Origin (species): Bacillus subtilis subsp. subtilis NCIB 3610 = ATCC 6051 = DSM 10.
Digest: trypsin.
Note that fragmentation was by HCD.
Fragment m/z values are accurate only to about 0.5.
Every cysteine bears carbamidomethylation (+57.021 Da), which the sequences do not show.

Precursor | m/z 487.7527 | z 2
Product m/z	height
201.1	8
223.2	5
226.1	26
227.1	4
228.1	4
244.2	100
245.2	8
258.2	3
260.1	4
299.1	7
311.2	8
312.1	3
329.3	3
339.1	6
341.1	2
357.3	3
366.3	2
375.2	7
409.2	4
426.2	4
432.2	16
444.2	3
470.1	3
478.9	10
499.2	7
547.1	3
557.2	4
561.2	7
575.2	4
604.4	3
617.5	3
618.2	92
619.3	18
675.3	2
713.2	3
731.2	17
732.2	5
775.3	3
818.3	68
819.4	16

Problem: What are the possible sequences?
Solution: GVSIGEGMPK 0.99

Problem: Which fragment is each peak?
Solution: 226.1 (b3-H2O or y2-H2O); 244.2 (y2 or b3); 329.3 (a4); 339.1 (b4-H2O); 375.2 (y3); 432.2 (y4); 478.9 (p-H2O 2+); 561.2 (y5); 618.2 (y6); 619.3 (y6 iso1); 731.2 (y7 or b8); 818.3 (y8); 819.4 (y8 iso1)

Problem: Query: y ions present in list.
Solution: y3, y4, y5, y6 and y8.